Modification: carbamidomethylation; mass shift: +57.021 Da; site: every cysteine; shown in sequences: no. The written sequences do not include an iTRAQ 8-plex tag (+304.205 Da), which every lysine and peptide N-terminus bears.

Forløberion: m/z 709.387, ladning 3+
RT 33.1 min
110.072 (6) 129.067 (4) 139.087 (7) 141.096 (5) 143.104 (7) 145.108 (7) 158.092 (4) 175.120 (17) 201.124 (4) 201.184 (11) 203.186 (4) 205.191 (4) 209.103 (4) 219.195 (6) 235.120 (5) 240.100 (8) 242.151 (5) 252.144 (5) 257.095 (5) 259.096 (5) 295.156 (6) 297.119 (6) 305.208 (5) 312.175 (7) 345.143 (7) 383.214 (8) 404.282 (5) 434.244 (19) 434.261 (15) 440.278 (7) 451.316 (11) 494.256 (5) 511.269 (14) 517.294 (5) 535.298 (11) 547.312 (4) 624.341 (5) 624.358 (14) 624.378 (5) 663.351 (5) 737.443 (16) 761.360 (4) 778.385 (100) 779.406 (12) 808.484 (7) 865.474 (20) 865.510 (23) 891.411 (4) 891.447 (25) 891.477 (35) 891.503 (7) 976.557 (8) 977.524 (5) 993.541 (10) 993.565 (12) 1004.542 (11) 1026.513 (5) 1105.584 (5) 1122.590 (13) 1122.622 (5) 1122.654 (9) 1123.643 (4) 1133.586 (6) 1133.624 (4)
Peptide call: ETQDLIEQGALLQAHR (prob. 99%)
Mods: only the fixed ones
Theoretical neutral mass: 2125.1434 Da
Matched intensity: 59%
Source protein: Exocyst complex component 3 (EXOC3, A0ABI7VQD9)
Position in protein: 128-143
Organism: Felis catus
Neutral mass: 2125.139 Da
Fragment annotation: 778.385 [b4]; 891.477 [b5]; 865.510 [y8]; 175.120 [y1]; 737.443 [y6]; 434.261 [b1]; 511.269 [y4]; 624.358 [y5]; 1122.590 [y10]; 993.565 [y9]; 535.298 [b2]; 1004.542 [b6]; 976.557 [a6]; 383.214 [y3]; 808.484 [y7]; 345.143 [internal TQD]; 312.175 [y2]; 110.072 [immonium H]; 295.156 [y2-NH3]; 1133.586 [b7]; 663.351 [b3]; 242.151 [internal LQ]; 1105.584 [y10-NH3]; 517.294 [b2-H2O]; 494.256 [y4-NH3]; 158.092 [y1-NH3]; 129.067 [internal GA]; 761.360 [b4-NH3]; 209.103 [internal AH]

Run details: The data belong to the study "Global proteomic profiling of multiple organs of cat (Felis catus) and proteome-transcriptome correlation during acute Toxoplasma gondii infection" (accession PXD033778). Material from Felis catus was analysed. The sample: time: 7 days post-infection. The proteins were cleaved with trypsin. The instrument was TripleTOF 5600.